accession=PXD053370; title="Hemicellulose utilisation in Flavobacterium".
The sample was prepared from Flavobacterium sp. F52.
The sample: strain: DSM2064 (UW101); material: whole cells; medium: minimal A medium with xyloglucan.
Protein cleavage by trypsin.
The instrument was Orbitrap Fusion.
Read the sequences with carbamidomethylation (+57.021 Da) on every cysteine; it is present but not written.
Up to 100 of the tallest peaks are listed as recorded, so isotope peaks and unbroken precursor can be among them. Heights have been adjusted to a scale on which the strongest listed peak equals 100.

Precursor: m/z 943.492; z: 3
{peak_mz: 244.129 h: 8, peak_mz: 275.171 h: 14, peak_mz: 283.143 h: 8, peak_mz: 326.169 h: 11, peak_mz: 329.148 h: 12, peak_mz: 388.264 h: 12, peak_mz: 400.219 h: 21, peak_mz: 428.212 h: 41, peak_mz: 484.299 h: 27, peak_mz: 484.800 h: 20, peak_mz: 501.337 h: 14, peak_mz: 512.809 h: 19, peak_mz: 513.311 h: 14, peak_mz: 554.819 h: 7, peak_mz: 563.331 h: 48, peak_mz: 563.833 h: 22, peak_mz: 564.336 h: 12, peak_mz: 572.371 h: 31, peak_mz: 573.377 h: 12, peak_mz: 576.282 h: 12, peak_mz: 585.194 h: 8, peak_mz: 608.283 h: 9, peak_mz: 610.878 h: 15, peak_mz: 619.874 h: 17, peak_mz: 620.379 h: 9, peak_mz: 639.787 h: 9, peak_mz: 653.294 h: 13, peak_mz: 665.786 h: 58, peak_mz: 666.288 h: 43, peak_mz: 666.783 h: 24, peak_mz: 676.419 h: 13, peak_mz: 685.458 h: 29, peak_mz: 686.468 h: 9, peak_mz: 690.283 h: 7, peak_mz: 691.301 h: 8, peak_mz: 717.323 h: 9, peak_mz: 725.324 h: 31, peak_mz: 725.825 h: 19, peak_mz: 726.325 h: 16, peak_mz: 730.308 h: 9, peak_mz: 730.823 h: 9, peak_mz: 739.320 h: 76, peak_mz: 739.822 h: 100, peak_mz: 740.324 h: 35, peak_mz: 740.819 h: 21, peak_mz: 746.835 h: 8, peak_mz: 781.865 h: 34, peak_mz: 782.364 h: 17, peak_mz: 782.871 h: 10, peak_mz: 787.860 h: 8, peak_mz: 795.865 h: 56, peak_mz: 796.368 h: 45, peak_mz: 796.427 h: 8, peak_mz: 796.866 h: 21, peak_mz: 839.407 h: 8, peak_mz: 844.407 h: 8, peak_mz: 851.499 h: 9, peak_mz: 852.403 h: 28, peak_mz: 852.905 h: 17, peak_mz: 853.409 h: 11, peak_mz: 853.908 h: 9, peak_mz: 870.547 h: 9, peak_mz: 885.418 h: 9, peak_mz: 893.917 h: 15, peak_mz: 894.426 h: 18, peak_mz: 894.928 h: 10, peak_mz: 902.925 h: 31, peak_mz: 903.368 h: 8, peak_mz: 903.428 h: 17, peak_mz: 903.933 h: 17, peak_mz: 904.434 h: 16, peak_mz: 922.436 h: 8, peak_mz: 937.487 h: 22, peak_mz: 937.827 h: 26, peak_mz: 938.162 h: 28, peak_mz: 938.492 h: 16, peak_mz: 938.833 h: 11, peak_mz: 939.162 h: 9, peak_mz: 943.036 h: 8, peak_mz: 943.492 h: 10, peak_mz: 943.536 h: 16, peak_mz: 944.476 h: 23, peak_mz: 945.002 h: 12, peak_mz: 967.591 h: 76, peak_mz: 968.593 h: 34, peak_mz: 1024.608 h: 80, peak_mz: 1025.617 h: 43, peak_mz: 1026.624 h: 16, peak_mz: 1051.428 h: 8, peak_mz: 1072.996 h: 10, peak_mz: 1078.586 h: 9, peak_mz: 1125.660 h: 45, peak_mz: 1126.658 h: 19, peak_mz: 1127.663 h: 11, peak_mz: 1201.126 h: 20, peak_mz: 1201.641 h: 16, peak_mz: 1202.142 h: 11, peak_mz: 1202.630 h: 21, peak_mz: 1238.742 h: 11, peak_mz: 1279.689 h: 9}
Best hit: N(deam)GVGVFDVSHMGEFLLTGPNALALIQK 0.95
Calculated mass: 2827.4579 Da
Matched intensity: 75%
Observed mass: 2827.454 Da
Residues the ladder does not order: N1-G4, F6-E13, N20-A21, Q26-K27
Fragment assignments: 244.13 -> a3 | 275.17 -> y2 | 329.15 -> b4 | 400.22 -> a5 | 428.21 -> b5 | 484.30 -> y9(2+) | 484.80 -> y9(2+) isotope | 501.34 -> y4 | 512.81 -> y10(2+) | 513.31 -> y10(2+) isotope | 554.82 -> y11-NH3(2+) | 563.33 -> y11(2+) | 563.83 -> y11(2+) isotope | 564.34 -> y11(2+) 2nd isotope | 572.37 -> y5 | 573.38 -> y5 isotope | 619.87 -> y12(2+) | 620.38 -> y12(2+) isotope | 665.79 -> b13(2+) | 666.29 -> b13(2+) isotope | 676.42 -> y13(2+) | 685.46 -> y6 | 686.47 -> y6 isotope | 730.31 -> b14-H2O(2+) | 739.32 -> b14(2+) | 739.82 -> b14(2+) isotope | 740.32 -> b14(2+) 2nd isotope | 740.82 -> b14(2+) 3rd isotope | 795.87 -> b15(2+) | 796.37 -> b15(2+) isotope | 796.87 -> b15(2+) 2nd isotope | 852.40 -> b16(2+) | 852.91 -> b16(2+) isotope | 853.41 -> b16(2+) 2nd isotope | 853.91 -> b16(2+) 3rd isotope | 870.55 -> y8 | 893.92 -> b17-H2O(2+) | 894.43 -> b17-NH3(2+) | 894.93 -> b17-NH3(2+) isotope | 902.93 -> b17(2+) | 903.43 -> b17(2+) isotope | 903.93 -> b17(2+) 2nd isotope | 904.43 -> b17(2+) 3rd isotope | 922.44 -> b18-H2O(2+) | 937.49 -> precursor-H2O(3+) | 937.83 -> precursor-H2O(3+) isotope | 938.16 -> precursor-H2O(3+) 2nd isotope | 938.49 -> precursor-H2O(3+) 3rd isotope | 943.49 -> precursor(3+) | 967.59 -> y9 | 968.59 -> y9 isotope | 1024.61 -> y10 | 1025.62 -> y10 isotope | 1026.62 -> y10 2nd isotope | 1125.66 -> y11 | 1126.66 -> y11 isotope | 1127.66 -> y11 2nd isotope | 1201.13 -> y22(2+) | 1238.74 -> y12